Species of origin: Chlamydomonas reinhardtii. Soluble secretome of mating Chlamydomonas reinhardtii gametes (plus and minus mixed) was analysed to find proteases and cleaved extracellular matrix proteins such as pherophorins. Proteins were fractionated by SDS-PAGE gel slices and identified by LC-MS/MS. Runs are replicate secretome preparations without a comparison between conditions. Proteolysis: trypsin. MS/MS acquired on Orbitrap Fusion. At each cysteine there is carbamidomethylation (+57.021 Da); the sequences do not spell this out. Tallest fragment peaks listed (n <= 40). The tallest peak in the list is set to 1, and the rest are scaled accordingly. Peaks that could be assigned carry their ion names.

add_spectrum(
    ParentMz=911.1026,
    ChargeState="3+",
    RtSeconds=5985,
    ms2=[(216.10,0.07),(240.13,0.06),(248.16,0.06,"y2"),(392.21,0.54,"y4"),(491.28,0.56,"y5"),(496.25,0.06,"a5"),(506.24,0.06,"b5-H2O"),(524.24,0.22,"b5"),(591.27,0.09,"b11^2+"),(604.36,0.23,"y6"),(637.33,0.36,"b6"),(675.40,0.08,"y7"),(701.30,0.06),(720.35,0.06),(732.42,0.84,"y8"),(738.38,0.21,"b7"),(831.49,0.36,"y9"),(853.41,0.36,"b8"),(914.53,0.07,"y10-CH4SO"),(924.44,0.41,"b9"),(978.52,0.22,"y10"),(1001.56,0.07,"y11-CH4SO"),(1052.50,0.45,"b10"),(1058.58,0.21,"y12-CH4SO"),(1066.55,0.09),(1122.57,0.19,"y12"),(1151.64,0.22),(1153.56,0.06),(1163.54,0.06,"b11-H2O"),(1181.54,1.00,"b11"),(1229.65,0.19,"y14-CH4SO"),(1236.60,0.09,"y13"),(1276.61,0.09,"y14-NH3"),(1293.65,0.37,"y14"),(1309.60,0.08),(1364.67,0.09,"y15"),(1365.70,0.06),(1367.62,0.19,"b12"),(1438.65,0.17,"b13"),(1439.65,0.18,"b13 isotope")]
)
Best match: DAVTHLTDAQEWAGNGSM[Oxidation]VGAIVGSTK 0.99
Monoisotopic mass: 2730.2919 Da
Precursor mass error: -2.2 ppm
Backbone bonds with an ion: 19 of 26
Measured neutral mass: 2730.286 Da
Order taken from the database: D1-H5, G16-S17, G24-S25, T26-K27